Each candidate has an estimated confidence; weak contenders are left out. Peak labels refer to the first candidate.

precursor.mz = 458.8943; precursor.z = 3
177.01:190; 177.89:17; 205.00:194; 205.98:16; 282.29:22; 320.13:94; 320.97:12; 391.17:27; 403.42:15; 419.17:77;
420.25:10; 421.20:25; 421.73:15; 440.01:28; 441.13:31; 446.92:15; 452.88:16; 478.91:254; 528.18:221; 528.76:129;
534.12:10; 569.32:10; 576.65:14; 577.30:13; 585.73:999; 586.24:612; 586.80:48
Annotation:
282.29,y4 2+
421.20,y6 2+
478.91,y7 2+
528.76,y8 2+
585.73,y9 2+
440.01,y10 3+
205.00,b2
320.13,b3
419.17,b4
177.01,a2
420.25,b4 isotope
Best candidate: GFDVDYDFLKR
Match probability: 99%
Modifications: none | Elemental formula: C64H91N15O19 | Monoisotopic mass: 1373.6616 Da | Mass error: -0.4 ppm | Bonds covered: 6 of 10 | Protein match: Inter-alpha-trypsin inhibitor heavy chain H2 (ITIH2, P19823) | Termini: one end was not made by the enzyme

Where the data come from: The sample comes from Homo sapiens. Sample details: material: blood serum; extract: monomeric IgA1 fraction. The proteins underwent trypsin digestion. MS instrument: LTQ Orbitrap Velos. MS2 resolution: low (0.5 m/z tolerance).